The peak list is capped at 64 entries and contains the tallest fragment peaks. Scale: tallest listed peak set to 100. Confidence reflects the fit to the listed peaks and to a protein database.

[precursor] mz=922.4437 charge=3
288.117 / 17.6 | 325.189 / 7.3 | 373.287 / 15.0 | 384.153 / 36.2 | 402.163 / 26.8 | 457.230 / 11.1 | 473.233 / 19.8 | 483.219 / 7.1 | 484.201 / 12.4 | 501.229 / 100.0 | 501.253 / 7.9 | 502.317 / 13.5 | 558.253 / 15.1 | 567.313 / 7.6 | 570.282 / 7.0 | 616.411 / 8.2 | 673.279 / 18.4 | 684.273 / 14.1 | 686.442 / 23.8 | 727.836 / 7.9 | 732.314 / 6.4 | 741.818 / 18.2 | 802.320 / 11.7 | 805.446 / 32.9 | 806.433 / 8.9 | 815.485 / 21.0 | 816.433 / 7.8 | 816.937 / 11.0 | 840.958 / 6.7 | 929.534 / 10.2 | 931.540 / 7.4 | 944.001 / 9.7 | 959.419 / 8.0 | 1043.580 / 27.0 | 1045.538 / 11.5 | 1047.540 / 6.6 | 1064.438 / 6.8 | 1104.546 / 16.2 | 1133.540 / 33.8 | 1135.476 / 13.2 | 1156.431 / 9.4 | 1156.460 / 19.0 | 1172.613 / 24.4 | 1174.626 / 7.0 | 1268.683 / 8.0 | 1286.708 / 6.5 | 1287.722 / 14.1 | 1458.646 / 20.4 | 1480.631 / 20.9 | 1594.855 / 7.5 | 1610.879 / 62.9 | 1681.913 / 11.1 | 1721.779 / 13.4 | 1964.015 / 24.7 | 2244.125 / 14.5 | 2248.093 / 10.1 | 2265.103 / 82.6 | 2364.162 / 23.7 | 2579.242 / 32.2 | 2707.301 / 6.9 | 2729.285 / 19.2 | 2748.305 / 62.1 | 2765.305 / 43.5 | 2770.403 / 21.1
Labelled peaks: no ion series assigned
Candidate sequences: not identified

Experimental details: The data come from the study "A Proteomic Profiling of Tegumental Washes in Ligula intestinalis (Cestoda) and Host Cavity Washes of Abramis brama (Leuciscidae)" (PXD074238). Washes in PBS with protease inhibitors; SDS lysis, TCEP reduction, chloroacetamide alkylation, S-Trap trypsin digestion; nano-LC on Aurora C18 column, 70-min gradient; timsTOF Pro positive-mode DDA-PASEF. Experimental condition: extract: PBS wash with protease inhibitors. Digestion protease: trypsin. The mass spectrometer used for acquisition was timsTOF Pro.